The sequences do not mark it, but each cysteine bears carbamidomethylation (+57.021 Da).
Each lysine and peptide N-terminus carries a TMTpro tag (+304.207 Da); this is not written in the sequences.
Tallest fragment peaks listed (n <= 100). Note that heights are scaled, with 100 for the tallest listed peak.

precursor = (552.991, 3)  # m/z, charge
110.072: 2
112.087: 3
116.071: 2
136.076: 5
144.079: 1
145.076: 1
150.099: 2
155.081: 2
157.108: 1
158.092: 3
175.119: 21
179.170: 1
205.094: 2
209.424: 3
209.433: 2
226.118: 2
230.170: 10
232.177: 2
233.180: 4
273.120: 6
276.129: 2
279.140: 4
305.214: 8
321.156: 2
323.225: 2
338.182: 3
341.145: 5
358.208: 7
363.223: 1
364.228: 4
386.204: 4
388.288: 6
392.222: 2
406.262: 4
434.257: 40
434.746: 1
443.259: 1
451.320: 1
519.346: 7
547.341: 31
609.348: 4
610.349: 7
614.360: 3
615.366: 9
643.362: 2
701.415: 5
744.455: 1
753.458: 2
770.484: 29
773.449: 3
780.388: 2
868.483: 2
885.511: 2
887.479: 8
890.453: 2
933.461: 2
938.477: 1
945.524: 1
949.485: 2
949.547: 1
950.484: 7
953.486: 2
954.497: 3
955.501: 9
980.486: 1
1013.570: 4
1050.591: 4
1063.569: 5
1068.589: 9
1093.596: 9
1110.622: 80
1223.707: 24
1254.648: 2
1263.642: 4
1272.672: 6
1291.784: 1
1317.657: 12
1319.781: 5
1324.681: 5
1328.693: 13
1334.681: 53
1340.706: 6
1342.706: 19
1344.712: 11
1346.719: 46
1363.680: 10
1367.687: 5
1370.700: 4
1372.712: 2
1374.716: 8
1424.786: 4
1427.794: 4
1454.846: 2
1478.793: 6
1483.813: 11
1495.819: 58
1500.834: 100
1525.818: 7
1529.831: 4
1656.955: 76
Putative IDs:
* EIPGADKYR (very high, 99%)
Mods: only the fixed ones
Elemental formula: C62[13C]14H123N15[15N]4O21
Calculated mass: 1655.9492 Da
Explained intensity: 41%
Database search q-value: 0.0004
Source protein: Armadillo repeat protein deleted in velo-cardio-facial syndrome isoform X1 (ARVCF, A0A9F5MR08)
Taxon: Python bivittatus
Neutral mass: 1655.951 Da
Stretches of unproven order: none
Assignments: 1110.62 y7, 1656.96 p, 434.26 b1, 547.34 b2, 770.48 y3, 1223.71 y8, 175.12 y1, 1093.60 y7-NH3, 887.48 b6, 305.21 whole tag, 519.35 a2, 136.08 imm(Y), 341.15 internal PGAD, 701.42 b4, 1319.78 b7, 406.26 a1, 1013.57 y6, 338.18 y2, 158.09 y1-NH3, 773.45 internal PGADK, 112.09 imm(R-NH3), 321.16 y2-NH3, 753.46 y3-NH3, 885.51 y4, 868.48 y4-NH3, 226.12 internal PGA, 443.26 y4++, 157.11 y1-H2O, 1291.78 a7, 434.75 y4-NH3++

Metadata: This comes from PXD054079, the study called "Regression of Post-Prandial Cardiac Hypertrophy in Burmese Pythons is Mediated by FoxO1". Sample origin: Python bivittatus. Sample details: material: heart ventricle tissue; mixed: pooled feeding timepoints (TMT multiplex). Cleaved with trypsin. Mass spectrometer: Q Exactive HF-X. Note that fragments of known charge are reported as if singly charged.